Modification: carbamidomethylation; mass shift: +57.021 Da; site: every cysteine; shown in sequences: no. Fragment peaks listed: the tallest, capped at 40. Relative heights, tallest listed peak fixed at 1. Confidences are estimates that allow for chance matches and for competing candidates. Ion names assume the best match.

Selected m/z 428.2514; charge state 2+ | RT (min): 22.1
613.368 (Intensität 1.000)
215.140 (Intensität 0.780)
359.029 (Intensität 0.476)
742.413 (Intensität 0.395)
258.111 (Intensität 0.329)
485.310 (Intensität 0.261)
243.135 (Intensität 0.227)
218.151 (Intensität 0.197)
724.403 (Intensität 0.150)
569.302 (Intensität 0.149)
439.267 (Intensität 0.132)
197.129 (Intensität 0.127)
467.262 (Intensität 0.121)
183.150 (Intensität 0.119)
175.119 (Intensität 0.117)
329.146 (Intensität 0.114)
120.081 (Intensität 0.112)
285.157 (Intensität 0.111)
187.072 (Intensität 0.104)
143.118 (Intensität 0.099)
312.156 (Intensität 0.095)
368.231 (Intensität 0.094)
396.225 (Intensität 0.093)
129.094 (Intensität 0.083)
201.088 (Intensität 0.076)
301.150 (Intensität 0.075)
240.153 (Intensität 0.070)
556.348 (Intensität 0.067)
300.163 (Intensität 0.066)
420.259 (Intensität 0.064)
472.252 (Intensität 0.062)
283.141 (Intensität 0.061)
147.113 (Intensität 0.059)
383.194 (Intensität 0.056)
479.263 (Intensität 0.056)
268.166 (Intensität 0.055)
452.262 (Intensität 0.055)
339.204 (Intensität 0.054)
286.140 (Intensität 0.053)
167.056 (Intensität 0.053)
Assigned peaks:
  147.113 y1
  187.072 EG internal
  215.140 a2
  218.151 y2
  243.135 b2
  258.111 EGA internal
  268.166 GPI internal
  283.141 GAGP internal
  339.204 AGPI internal
  485.310 y5
  556.348 y6
  613.368 y7
  724.403 y8-H2O
  742.413 y8
Top candidate: LEGAGPIAK
Certainty: 0.99
PTMs: none
Formula: C38H66N10O12
Theoretical neutral mass: 854.4862 Da
Error: +2.4 ppm
Bonds covered: 6 of 8
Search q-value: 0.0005
Source protein: Aspartate--tRNA(Asp/Asn) ligase (aspS, Q57DZ8)
Residues: 367-375
Species: Brucella abortus
Precursor neutral mass: 854.488 Da
Order taken from the database: G5-I7

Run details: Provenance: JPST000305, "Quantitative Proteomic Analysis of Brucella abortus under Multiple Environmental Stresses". The biological material was derived from Brucella abortus. Conditions of this sample: strain: 104-M; material: cells. enzyme=trypsin. Instrument = Q Exactive.